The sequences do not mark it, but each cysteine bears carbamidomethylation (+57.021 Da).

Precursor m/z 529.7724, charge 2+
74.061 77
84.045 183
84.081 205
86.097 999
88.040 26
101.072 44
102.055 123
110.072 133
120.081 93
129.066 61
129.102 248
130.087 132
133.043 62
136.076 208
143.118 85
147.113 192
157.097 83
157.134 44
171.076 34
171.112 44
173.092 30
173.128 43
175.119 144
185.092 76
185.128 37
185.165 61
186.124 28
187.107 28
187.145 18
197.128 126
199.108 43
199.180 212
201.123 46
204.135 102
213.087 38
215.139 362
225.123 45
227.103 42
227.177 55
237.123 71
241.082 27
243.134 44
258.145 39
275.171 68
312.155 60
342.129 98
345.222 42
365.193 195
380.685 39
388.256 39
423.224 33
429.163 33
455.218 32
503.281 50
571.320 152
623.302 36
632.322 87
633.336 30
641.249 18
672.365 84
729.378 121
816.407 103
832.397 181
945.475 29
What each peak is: 147.11 = y1 +K; 204.14 = y2 +G; 275.17 = y3 +A; 388.26 = y4 +L; 503.28 = y5 +D; 632.32 = y6 +E; 729.38 = y7 +P; 365.19 = y7²⁺; 816.41 = y8 +S; 243.13 = b2 +EI; 129.10 = y1-H2O; 130.09 = y1-NH3; 186.12 = y2-H2O; 187.11 = y2-NH3; 258.15 = y3-NH3; 225.12 = b2-H2O; 312.16 = b3-H2O; 102.06 = a1; 215.14 = a2; 101.07 = internal AG-CO; 129.07 = internal AG; 157.10 = internal SP-CO; 157.13 = internal LA-CO; 173.13 = internal IS-CO; 185.09 = internal SP; 185.13 = internal LA; 199.11 = internal PE-CO; 201.12 = internal IS; 227.10 = internal PE; 342.13 = internal PED; 429.16 = internal SPED; 455.22 = internal PEDL; 84.05 = imm(E-H2O); 84.08 = imm(K-NH3); 86.10 = imm(L/I); 88.04 = imm(D)
Putative peptide: EISPEDLAGK
How sure: 99%
Calculated monoisotopic mass: 1057.5292 Da; Error: +1.0 ppm; Bonds covered: 8 of 9

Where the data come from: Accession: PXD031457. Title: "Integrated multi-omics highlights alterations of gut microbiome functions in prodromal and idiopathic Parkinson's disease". The sample: organism: human gut metagenome; material: feces. The protein sample was treated with trypsin for digestion. Instrument = Q Exactive HF.